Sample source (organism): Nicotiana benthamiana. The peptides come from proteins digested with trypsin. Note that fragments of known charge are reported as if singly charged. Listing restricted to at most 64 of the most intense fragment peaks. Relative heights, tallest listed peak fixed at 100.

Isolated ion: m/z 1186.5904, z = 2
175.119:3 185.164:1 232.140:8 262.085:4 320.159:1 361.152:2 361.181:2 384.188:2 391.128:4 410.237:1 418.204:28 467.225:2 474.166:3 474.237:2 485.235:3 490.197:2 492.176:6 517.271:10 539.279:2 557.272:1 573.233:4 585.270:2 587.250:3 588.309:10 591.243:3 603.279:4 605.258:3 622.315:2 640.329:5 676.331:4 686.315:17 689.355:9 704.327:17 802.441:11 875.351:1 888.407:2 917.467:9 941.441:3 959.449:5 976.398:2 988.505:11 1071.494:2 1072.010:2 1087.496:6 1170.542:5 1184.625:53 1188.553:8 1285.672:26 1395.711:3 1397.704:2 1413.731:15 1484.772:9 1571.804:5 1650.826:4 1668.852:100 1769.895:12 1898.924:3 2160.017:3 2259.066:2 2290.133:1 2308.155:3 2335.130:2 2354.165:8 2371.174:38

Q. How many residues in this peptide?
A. Peptide length = 24 residues.

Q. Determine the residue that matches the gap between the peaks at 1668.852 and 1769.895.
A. The match is threonine (T): gap 101.043, residue mass 101.048.

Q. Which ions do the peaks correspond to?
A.
| m/z | ion |
|---|---|
| 175.119 | y1+ +R |
| 232.140 | y2+ +G |
| 361.181 | y3+ +E |
| 418.204 | y4+ +G |
| 517.271 | y5+ +V |
| 588.309 | y6+ +A |
| 689.355 | y7+ +T |
| 802.441 | y8+ +L |
| 917.467 | y9+ +D |
| 988.505 | y10+ +A |
| 1184.625 | y12+ +PV |
| 1285.672 | y13+ +T |
| 1413.731 | y14+ +Q |
| 1484.772 | y15+ +A |
| 1571.804 | y16+ +S |
| 1668.852 | y17+ +P |
| 1769.895 | y18+ +T |
| 2160.017 | y22+ |
| 474.237 | b5+ |
| 603.279 | b6+ +E |
| 704.327 | b7+ +T |
| 888.407 | b9+ +PS |
| 959.449 | b10+ +A |
| 1188.553 | b12+ +QT |
| 1395.711 | y14-H2O+ |
| 1072.010 | y22-NH3++ |
| 410.237 | b5-CH4SO+ |
| 539.279 | b6-CH4SO+ |
| 585.270 | b6-H2O+ |
| 640.329 | b7-CH4SO+ |
| 686.315 | b7-H2O+ |
| 941.441 | b10-H2O+ |
| 1170.542 | b12-H2O+ |
| 185.164 | a2+ |
| 676.331 | a7+ |
| 262.085 | internal GGM[+15.9949] |
| 361.152 | internal VGGM[+15.9949] |
| 384.188 | internal PSAQ |
| 391.128 | internal GGM[+15.9949]E |
| 485.235 | internal PSAQT |

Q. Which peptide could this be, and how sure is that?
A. IVGGM[+15.9949]ETPSAQTPVADLTAVGEGR
Assignment confidence: 99%
Other possibilities: nothing close

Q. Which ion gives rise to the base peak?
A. m/z 1668.852 corresponds to y17+, i.e. the last 17 residues (PSAQTPVADLTAVGEGR), charge 1+.

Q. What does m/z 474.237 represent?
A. Ion: b5+. m/z: 474.237. Corresponds to the first 5 residues (IVGGM), charge 1+.

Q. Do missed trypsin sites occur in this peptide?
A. No, none.

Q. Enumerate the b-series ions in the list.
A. b5, b6, b7, b9, b10 and b12.